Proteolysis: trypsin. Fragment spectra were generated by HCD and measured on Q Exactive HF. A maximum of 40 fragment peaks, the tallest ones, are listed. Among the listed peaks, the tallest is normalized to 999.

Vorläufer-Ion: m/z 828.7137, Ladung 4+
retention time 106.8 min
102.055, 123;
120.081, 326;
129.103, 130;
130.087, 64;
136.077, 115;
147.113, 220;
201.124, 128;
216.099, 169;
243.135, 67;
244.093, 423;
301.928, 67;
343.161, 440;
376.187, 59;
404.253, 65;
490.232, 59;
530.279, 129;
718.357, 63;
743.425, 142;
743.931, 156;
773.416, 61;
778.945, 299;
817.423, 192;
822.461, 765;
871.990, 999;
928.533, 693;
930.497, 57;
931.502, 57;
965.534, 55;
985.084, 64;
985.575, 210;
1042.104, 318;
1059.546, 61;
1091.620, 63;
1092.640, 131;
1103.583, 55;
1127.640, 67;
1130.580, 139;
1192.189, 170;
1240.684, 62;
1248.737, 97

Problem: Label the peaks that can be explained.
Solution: imm. E (102.055), imm. F (120.081), y1-H2O (129.103), y1-NH3 (130.087), y1 (147.113), internal-SI (201.124), a2 (216.099), internal-IE (243.135), b2 (244.093), b3 (343.161), internal-EVF (376.187), y4 (404.253), b4 (490.232), y14²⁺ (743.425), y14²⁺ isotope (743.931), y15²⁺ (778.945), b7 (817.423), y16²⁺ (822.461), y17²⁺ (871.990), y18²⁺ (928.533), b8 (930.497), b8 isotope (931.502), y19²⁺ (985.084), y20²⁺ (1042.104), b9 (1059.546), b10 (1130.580), b23²⁺ (1240.684)

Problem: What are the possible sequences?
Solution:
1) NEVFLDVIEAVNLLVSANGNVLRSEIVGSIK [99%]